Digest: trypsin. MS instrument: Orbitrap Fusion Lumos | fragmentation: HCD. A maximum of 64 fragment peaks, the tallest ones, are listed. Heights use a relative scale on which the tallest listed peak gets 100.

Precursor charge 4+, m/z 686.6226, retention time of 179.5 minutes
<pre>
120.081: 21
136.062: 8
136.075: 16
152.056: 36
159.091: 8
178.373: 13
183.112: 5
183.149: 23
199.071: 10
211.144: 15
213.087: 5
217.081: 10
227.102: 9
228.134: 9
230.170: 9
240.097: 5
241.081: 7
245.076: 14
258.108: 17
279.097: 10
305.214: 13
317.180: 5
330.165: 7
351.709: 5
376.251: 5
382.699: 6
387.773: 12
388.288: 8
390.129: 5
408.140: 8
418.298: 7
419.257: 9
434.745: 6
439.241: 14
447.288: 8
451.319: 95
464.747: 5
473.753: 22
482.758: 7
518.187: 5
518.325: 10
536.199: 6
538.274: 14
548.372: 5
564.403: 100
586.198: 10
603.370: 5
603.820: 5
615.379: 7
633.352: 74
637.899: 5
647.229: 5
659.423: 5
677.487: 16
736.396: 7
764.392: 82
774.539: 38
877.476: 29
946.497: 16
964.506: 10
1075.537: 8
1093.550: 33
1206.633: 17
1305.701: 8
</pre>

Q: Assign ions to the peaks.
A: 451.32 y1+, 564.40 y2+, 677.49 y3+, 774.54 y4+, 387.77 y4++, 419.26 b1+, 518.33 b2+, 633.35 b3+, 764.39 b4+, 877.48 b5+, 964.51 b6+, 1093.55 b7+, 1206.63 b8+, 1305.70 b9+, 946.50 b6-H2O+, 1075.54 b7-H2O+, 736.40 a4+, 183.15 int. PI-CO, 199.07 int. SE-H2O, 211.14 int. PI, 217.08 int. SE, 227.10 int. EP, 228.13 int. VQ, 240.10 int. QE-H2O, 245.08 int. DE, 258.11 int. QE, 279.10 int. YD, 330.17 int. LSE, 390.13 int. EYD-H2O, 408.14 int. EYD, 536.20 int. QEYD, 136.08 Imm-Y, 305.21 cleaved tag

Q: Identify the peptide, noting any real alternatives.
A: [+304.2071]-NVDMLSELVQEYDEPILK[+304.2071]
Conf.: 99%

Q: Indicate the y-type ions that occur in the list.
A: y1, y2, y3 and y4.